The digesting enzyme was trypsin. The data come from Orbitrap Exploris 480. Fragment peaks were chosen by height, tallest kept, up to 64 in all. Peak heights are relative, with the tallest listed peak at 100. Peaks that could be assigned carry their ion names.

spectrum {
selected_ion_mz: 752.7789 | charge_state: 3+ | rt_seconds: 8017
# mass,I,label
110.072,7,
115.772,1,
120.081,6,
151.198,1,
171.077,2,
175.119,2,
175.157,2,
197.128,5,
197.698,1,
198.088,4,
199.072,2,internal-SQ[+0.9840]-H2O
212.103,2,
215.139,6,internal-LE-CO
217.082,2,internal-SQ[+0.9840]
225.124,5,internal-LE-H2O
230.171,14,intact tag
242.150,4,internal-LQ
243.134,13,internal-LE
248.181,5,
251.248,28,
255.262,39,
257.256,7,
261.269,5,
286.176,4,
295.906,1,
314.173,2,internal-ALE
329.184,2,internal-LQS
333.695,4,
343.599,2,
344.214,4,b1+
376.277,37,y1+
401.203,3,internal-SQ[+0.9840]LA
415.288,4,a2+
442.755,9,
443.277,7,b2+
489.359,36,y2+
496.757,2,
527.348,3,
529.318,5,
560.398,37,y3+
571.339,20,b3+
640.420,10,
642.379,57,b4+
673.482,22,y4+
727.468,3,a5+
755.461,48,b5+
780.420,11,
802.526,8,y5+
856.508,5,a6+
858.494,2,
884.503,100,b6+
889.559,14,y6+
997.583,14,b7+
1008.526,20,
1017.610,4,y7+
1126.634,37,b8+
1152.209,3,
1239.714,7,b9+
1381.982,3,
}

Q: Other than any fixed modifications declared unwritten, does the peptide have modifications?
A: Yes. To be listed: a TMT 6/10/11-plex tag on the N-terminus, deamidation on Q12 and a TMT 6/10/11-plex tag on K16.

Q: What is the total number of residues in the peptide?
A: It contains 16 residues.

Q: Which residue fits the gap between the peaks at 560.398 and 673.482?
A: They sit 113.084 apart, and that matches leucine or isoleucine (L/I) (residue mass 113.084).

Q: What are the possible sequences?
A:
- [+229.1629]-NVQALEIELQSQ[+0.9840]LALK[+229.1629]: very high, 99%